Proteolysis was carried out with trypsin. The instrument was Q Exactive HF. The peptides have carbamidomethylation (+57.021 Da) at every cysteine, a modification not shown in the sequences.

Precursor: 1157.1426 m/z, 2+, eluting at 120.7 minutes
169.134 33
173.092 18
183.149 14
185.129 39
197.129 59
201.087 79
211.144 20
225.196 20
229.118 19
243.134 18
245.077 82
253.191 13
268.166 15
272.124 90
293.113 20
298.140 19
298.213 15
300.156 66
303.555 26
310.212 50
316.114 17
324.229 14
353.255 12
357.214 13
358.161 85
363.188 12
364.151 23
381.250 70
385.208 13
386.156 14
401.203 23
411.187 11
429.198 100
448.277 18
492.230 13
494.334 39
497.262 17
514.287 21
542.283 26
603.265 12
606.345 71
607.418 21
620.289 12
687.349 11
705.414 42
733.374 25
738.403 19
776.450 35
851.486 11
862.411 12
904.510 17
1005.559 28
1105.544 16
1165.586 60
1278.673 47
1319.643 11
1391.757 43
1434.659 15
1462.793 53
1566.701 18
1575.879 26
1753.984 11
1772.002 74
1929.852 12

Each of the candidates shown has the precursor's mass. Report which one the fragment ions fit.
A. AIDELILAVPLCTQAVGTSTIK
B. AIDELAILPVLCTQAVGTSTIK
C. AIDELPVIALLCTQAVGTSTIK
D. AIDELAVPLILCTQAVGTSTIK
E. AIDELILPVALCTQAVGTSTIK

Select C (AIDELPVIALLCTQAVGTSTIK). Ion matches (b and y): 13 for A, 13 for B, 18 for C, 14 for D and 13 for E.

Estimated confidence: 0.99
Assignments: 448.277 = y4+, 606.345 = y6+, 705.414 = y7+, 776.450 = y8+, 904.510 = y9+, 1005.559 = y10+, 1165.586 = y11+, 1278.673 = y12+, 1391.757 = y13+, 1462.793 = y14+, 1575.879 = y15+, 1772.002 = y17+, 185.129 = b2+, 300.156 = b3+, 429.198 = b4+, 542.283 = b5+, 738.403 = b7+, 851.486 = b8+, 1753.984 = y17-H2O+, 411.187 = b4-H2O+, 401.203 = a4+, 514.287 = a5+, 169.134 = internal PV-CO, 183.149 = internal LP-CO, 197.129 = internal PV, 211.144 = internal LP, 229.118 = internal ID, 243.134 = internal EL, 245.077 = internal DE, 298.213 = internal IAL, 310.212 = internal LPV, 358.161 = internal IDE, 381.250 = internal PVIA, 494.334 = internal PVIAL, 607.418 = internal PVIALL